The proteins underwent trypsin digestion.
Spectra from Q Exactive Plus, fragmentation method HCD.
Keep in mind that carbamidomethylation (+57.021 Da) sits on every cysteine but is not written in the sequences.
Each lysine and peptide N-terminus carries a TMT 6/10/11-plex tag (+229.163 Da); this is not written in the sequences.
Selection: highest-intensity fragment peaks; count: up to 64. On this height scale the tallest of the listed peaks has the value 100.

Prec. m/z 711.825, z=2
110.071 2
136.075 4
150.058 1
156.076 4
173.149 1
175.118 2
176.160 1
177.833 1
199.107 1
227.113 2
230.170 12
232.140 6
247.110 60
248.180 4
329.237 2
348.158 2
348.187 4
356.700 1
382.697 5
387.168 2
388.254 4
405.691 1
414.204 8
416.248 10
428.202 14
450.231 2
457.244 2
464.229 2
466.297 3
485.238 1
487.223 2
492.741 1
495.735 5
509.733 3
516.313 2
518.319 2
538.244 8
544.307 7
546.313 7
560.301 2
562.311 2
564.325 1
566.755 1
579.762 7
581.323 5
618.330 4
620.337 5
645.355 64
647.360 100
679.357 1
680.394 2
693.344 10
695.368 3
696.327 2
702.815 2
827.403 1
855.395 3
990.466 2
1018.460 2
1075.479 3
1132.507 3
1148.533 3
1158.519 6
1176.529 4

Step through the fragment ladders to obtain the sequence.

Neutral precursor mass: 1421.635 Da, from m/z 711.825 at charge 2+.

We read the y series from the C-terminus, starting from water plus a proton (19.018):
y1 150.058: +131.040 = M
y2 247.110: +97.052 = P
y3 348.158: +101.048 = T
Last y -> MH+ (whole peptide): 1074.48 = a gap that this step does not resolve

Stepping through the b ions from the N-terminus, beginning from a proton (1.007):
b1 329.237: +328.230 = V with the terminal +229.16
b2 466.297: +137.060 = H
b3 581.323: +115.026 = D
b4 695.368: +114.045 = N
b5 855.395: +160.027 = C(+57.02)
b6 1018.460: +163.065 = Y
b7 1075.479: +57.019 = G
b8 1176.529: +101.050 = T
From: last b ion; to: whole peptide (MH+ - H2O); difference: 228.10 = possibly D + L/I, or E + V, or M + P, or N + N (order not shown)

matched_peptide = VHDNCYGTPM; calculated_mass = 1421.627 Da.

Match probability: 99%
Annotation:
m/z 247.110: y2
m/z 428.202: b5^2
m/z 230.170: cleaved tag
m/z 538.244: b7^2
m/z 579.762: b8-H2O^2
m/z 1158.519: b8-H2O
m/z 581.323: b3
m/z 1176.529: b8
m/z 136.075: immonium Y
m/z 695.368: b4
m/z 1148.533: a8
m/z 1075.479: b7
m/z 855.395: b5
m/z 466.297: b2
m/z 509.733: b6^2
m/z 1018.460: b6
m/z 387.168: y4-H2O
m/z 348.158: y3
m/z 329.237: b1
m/z 110.071: immonium H
m/z 990.466: a6
m/z 702.815: p-H2O^2
m/z 827.403: a5
m/z 150.058: y1